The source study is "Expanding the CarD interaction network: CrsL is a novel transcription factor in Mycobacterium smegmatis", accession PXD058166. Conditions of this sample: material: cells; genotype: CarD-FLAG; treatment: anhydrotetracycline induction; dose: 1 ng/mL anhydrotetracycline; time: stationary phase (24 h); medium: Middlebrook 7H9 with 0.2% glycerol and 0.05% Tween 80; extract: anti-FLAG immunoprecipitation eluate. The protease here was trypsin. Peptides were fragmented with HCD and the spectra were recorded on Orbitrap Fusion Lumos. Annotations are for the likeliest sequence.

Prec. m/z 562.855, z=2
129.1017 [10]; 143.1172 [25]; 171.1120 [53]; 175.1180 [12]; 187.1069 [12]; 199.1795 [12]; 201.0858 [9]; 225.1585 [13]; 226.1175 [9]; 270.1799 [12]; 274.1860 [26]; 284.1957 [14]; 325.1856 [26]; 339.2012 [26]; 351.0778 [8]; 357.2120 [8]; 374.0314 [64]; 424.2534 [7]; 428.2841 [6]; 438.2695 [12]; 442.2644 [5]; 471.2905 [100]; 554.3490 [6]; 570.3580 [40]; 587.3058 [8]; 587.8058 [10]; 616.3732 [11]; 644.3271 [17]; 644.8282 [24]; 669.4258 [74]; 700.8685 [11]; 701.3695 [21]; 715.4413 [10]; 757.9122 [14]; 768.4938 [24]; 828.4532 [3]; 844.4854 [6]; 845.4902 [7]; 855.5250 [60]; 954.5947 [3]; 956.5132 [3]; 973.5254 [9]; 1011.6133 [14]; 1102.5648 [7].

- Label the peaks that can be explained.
  471.2905: y5, 570.3580: y6, 669.4258: y7, 768.4938: y8, 855.5250: y9, 954.5947: y10, 1011.6133: y11, 171.1120: b2, 270.1799: b3, 357.2120: b4, 129.1017: y1-H2O, 339.2012: b4-H2O, 438.2695: b5-H2O, 143.1172: a2, 187.1069: int VS, 226.1175: int PGA, 325.1856: int VPGA

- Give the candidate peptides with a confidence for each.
  * IGVSVVVPGAVK (prob. 0.99)

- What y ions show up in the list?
  y5, y6, y7, y8, y9, y10 and y11.

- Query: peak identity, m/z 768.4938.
  It is y8 at m/z 768.4938: the last 8 residues (VVVPGAVK), charge 1+.